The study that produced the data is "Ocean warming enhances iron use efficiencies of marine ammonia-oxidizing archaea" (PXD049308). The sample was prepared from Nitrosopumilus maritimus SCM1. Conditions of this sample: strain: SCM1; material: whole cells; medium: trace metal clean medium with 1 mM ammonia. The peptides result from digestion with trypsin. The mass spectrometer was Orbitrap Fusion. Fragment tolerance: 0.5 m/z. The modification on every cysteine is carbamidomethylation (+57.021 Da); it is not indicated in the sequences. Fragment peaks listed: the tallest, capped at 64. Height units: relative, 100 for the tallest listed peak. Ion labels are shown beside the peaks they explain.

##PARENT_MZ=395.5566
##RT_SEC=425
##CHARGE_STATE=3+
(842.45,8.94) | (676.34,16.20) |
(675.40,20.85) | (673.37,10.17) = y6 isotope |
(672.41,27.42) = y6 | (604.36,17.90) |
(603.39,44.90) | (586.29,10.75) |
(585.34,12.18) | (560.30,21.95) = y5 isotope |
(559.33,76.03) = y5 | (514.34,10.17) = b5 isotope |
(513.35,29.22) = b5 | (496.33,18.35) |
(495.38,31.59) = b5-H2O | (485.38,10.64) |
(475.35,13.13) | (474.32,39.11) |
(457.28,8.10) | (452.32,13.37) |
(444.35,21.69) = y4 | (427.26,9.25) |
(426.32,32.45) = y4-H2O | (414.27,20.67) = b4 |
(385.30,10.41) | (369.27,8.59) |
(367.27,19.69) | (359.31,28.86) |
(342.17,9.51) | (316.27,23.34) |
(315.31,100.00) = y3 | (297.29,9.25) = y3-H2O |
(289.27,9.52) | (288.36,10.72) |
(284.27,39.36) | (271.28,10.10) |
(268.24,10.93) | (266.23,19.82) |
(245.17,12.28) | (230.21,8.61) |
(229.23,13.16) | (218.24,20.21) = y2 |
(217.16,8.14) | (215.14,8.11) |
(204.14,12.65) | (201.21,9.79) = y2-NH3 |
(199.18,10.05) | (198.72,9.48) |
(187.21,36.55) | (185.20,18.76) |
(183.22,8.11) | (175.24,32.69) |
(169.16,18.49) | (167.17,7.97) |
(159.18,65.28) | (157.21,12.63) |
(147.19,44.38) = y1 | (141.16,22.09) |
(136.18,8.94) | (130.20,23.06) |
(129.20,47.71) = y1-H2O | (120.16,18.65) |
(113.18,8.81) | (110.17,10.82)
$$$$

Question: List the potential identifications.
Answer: KTPSVIDEPAK
Probability correct: 99%
Other possibilities: none

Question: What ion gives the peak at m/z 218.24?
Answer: At m/z 218.24 the ion is y2, which denotes the last 2 residues (AK), charge 1+.

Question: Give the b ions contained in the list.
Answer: b4 and b5.